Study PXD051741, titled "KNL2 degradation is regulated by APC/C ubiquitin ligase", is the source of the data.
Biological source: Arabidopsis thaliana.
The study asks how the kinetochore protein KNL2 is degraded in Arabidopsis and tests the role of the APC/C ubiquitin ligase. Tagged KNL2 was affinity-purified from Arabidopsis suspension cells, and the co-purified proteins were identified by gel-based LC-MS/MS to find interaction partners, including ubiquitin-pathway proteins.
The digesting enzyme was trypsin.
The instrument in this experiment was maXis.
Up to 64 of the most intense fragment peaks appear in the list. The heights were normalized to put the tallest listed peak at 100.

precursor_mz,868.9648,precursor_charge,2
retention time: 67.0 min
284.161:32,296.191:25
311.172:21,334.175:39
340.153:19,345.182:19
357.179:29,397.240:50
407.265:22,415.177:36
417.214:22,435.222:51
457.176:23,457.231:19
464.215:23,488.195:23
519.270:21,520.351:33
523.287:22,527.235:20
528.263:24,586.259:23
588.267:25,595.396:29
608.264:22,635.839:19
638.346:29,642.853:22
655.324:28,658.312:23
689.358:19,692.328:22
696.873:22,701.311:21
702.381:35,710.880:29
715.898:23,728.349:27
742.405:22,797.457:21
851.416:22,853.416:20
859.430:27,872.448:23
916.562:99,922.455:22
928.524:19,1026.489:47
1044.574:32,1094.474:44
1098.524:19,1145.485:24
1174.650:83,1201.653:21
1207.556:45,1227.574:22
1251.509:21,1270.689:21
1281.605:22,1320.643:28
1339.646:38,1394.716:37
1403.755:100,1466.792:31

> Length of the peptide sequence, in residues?
Its length is 14 residues.

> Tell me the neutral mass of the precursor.
The calculation (m/z − 1.00728) × 2 returns 1735.915 Da.

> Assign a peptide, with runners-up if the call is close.
YAVTQEEPLWIIFK (very high)

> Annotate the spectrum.
334.175 -> b3+; 407.265 -> y3+; 417.214 -> b4-H2O+; 435.222 -> b4+; 488.195 -> int TQEE; 520.351 -> y4+; 642.853 -> y10-H2O++; 692.328 -> b6+; 702.381 -> y11++; 916.562 -> y7+; 1174.650 -> y9+; 1403.755 -> y11+